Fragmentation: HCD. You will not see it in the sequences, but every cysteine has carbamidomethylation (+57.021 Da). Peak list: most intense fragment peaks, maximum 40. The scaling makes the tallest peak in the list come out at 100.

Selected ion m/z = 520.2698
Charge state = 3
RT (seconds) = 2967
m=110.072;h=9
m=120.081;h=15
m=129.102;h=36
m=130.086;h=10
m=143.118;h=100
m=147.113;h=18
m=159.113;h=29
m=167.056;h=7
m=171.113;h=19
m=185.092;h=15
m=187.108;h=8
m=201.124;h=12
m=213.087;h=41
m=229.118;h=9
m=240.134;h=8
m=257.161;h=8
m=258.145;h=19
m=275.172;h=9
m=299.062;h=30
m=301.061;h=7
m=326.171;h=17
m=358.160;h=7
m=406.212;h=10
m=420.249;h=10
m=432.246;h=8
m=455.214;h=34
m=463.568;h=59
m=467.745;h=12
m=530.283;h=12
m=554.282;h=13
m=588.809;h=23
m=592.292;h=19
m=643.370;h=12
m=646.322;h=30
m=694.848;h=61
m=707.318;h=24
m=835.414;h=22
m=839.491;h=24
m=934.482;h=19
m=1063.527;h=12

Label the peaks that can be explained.
y1 at 147.113, y2 at 275.172, y3 at 406.212, y4 at 592.292, y5 at 707.318, y6 at 835.414, y7 at 934.482, y7++ at 467.745, y8 at 1063.527, y9++ at 588.809, y10++ at 646.322, y11++ at 694.848, y11+++ at 463.568, b2 at 171.113, y1-H2O at 129.102, y1-NH3 at 130.086, y2-H2O at 257.161, y2-NH3 at 258.145, a2 at 143.118, PD-CO internal at 185.092, DL-CO internal at 201.124, PD internal at 213.087, DL internal at 229.118, LPD internal at 326.171, DLE internal at 358.160, PDLE internal at 455.214, PDLEV internal at 554.282

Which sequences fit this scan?
GLPDLEVKDWMQK (firm, 99%)